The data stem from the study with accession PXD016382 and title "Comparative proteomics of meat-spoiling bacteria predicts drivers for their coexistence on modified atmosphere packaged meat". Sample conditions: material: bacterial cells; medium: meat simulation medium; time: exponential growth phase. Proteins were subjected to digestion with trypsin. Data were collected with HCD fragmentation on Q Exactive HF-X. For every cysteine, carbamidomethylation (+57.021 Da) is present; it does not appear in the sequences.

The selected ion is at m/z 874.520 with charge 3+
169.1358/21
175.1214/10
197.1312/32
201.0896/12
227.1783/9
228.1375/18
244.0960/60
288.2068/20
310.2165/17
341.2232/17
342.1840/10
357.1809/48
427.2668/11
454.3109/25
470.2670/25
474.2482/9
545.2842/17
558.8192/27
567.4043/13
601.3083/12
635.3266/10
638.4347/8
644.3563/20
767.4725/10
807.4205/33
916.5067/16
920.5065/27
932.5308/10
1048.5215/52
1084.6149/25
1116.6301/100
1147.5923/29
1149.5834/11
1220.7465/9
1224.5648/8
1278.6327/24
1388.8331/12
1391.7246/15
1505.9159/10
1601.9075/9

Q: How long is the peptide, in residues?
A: 25 residues long.

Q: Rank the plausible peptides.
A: GAVLLIAEKPIDVSVPVIYVANANR
P(correct): 0.99
Could also be: none

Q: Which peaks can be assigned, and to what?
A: 1116.6301: y10; 807.4205: y7; 197.1312: int(VP); 920.5065: y8; 558.8192: y10(2+); 1084.6149: y20(2+); 454.3109: b5; 169.1358: int(VP-CO); 644.3563: y6; 228.1375: b3; 545.2842: y5; 310.2165: int(PVI); 341.2232: b4; 201.0896: int(AE); 1388.8331: b14-H2O; 175.1214: y1; 1505.9159: b15; 767.4725: b8; 474.2482: y4; 1220.7465: b12; 227.1783: int(LL); 638.4347: b7
Likely interfering peptide: DQILMVGDQIMTDIR, charge 2, m/z 874.45; its peaks: 244.0960: b2; 288.2068: y2; 357.1809: b3; 470.2670: b4; 601.3083: b5; 635.3266: y5; 1048.5215: y9; 1147.5923: y10; 1278.6327: y11; 1391.7246: y12